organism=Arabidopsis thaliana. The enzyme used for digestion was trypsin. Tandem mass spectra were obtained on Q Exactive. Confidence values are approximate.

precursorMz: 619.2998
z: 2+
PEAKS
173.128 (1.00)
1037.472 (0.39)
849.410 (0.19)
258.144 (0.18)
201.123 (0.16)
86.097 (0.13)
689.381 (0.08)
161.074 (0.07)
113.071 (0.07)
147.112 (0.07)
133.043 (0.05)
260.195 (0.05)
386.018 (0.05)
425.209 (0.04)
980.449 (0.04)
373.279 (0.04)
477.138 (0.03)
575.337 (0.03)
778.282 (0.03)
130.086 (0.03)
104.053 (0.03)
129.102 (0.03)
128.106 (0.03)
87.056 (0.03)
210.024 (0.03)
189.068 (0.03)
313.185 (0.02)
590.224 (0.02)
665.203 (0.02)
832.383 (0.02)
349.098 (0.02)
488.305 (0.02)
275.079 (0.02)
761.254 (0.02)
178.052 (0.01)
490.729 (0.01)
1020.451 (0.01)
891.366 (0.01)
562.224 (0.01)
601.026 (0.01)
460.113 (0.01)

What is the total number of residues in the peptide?
11 amino acid residues.

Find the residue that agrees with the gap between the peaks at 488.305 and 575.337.
The step is 87.032; serine (S) has residue mass 87.032 and matches it.

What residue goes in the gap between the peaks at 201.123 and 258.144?
gap=57.021; residue=glycine (G); residue mass=57.021

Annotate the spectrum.
173.128 is a2, 1037.472 is y9, 849.410 is y7, 258.144 is b3, 201.123 is b2, 86.097 is L/I immonium, 689.381 is y6, 161.074 is int. GM-CO, 147.112 is y1, 133.043 is C(cam) immonium, 260.195 is y2, 425.209 is y7++, 980.449 is y8, 373.279 is y3, 477.138 is int. C(+57.02)NSD, 575.337 is y5, 130.086 is y1-NH3, 104.053 is M immonium, 129.102 is y1-H2O, 87.056 is N immonium, 189.068 is int. GM, 832.383 is y7-NH3, 349.098 is int. GMC(+57.02), 488.305 is y4, 275.079 is int. C(+57.02)N, 490.729 is y8++, 1020.451 is y9-NH3

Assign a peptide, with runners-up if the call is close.
SIGMC(+57.02)NSDILK
Confidence in the match: 0.99

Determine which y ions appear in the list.
y1, y2, y3, y4, y5, y6, y7, y8 and y9.

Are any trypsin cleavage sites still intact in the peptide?
Zero missed sites.